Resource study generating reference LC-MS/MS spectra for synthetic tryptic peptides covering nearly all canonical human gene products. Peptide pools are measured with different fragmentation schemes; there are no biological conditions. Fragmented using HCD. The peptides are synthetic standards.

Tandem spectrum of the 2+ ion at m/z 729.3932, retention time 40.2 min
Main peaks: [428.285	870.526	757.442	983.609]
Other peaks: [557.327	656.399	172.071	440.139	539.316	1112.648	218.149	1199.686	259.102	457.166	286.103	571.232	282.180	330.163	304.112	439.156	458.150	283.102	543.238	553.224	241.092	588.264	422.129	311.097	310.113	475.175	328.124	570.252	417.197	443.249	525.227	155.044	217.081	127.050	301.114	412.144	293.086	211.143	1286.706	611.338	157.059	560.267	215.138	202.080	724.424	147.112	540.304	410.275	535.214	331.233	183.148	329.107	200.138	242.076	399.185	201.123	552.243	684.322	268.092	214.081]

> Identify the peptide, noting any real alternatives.
GNSSEIITVEPLAK (prob. 0.99)

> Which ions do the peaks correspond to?
y1 at 147.11, b2-NH3 at 155.04, b2 at 172.07, internal PL-CO at 183.15, y2-H2O at 200.14, y2-NH3 at 201.12, internal NS at 202.08, internal PL at 211.14, internal IT at 215.14, internal SE at 217.08, y2 at 218.15, b3-H2O at 241.09, b3-NH3 at 242.08, b3 at 259.10, internal PLA at 282.18, internal SSE-H2O at 286.10, internal SSE at 304.11, b4-H2O at 328.12, b4-NH3 at 329.11, internal SEI at 330.16, y3 at 331.23, y4-H2O at 410.28, internal SSEI at 417.20, y4 at 428.29, internal SEII at 443.25, b5-H2O at 457.17, b5-NH3 at 458.15, b5 at 475.18, y5-H2O at 539.32, y5-NH3 at 540.30, y5 at 557.33, a6 at 560.27, b6-H2O at 570.25, b6-NH3 at 571.23, b6 at 588.26, y6 at 656.40, b7-NH3 at 684.32, y7 at 757.44, y8 at 870.53, y9 at 983.61, y10 at 1112.65, y11 at 1199.69, y12 at 1286.71

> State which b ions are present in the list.
b2, b3, b5 and b6.